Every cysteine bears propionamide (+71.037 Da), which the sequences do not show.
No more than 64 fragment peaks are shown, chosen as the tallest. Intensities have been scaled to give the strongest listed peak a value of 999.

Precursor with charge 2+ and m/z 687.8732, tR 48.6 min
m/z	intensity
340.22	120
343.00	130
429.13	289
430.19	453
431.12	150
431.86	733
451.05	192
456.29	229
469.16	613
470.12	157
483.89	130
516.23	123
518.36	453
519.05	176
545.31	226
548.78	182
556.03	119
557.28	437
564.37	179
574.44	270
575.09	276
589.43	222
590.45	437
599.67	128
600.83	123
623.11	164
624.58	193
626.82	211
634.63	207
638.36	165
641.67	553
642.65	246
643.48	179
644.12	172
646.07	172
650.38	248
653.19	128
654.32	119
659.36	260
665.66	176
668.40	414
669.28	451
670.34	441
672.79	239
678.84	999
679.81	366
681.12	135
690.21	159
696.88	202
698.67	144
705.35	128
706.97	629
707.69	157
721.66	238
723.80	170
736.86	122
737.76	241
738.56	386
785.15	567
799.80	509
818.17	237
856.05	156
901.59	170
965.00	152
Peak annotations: y4 at 456.29; y5 +T at 557.28; y7 +VE at 785.15; b4 at 519.05; b5 +A at 590.45; parent-H2O²⁺ at 678.84
Proposed sequence: YVQQAVETPLAR, fairly confident
Molecular formula: C61H99N17O19
Cleavages seen: 4 of 11
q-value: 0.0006
From protein: Chaperone protein ClpB (clpB, A0ABQ0EA23)
Organism: Desulfovibrio falkowii

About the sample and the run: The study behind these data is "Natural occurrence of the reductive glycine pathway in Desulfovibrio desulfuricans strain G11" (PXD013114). The sample comes from Desulfovibrio falkowii. The digestion used trypsin. Measured on LTQ Orbitrap (CID). Expect fragment mass errors of up to 0.5 m/z.